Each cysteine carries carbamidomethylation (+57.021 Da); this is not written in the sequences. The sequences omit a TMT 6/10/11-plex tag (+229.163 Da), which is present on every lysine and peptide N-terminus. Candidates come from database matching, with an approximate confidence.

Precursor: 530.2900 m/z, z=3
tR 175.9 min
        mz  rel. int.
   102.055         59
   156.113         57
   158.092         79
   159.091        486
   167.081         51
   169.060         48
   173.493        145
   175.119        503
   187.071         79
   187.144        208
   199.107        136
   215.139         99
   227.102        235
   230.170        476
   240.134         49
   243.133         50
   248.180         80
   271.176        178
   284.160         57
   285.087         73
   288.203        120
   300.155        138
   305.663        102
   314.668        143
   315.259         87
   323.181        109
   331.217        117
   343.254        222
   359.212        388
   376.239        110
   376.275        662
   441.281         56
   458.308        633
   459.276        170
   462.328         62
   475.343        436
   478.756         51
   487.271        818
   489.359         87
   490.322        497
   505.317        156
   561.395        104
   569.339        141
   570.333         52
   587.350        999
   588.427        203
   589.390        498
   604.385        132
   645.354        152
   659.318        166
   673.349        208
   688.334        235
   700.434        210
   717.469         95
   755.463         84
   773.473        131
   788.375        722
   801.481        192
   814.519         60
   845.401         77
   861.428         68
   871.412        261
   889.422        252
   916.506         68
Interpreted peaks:
y1 175.119
y2 288.203
y4 458.308
y5 587.350
y6 700.434
y7 801.481
y8 916.506
b1 359.212
b2 487.271
b3 673.349
b4 788.375
b5 889.422
y1-17 158.092
y2-17 271.176
y4-17 441.281
y5-18 569.339
b5-18 871.412
a1 331.217
a2 459.276
a3 645.354
a5 861.428
internal EG-18 169.060
internal EG 187.071
internal TI-28 187.144
internal TI 215.139
internal IE 243.133
internal IEG 300.155
Imm-E 102.055
Imm-W 159.091
whole tag 230.170
Peptide matches:
1. EQWDTIEGLIR, probability 99%
Modified residues: only the fixed ones
Calculated mass: 1587.8460 Da
Precursor mass error: +1.4 ppm
Source protein: 2,4-dienoyl-CoA reductase [(3E)-enoyl-CoA-producing], mitochondrial (DECR1, A0A4X1UDE2)
Location: 344-354
Taxon: Sus scrofa
Residues the ladder does not order: G8-L9

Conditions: Material from Sus scrofa domesticus was analysed. Sample details: strain: Large White; material: myocardial tissue. Protease for the digest: trypsin. Recorded with HCD fragmentation (instrument: Orbitrap Fusion).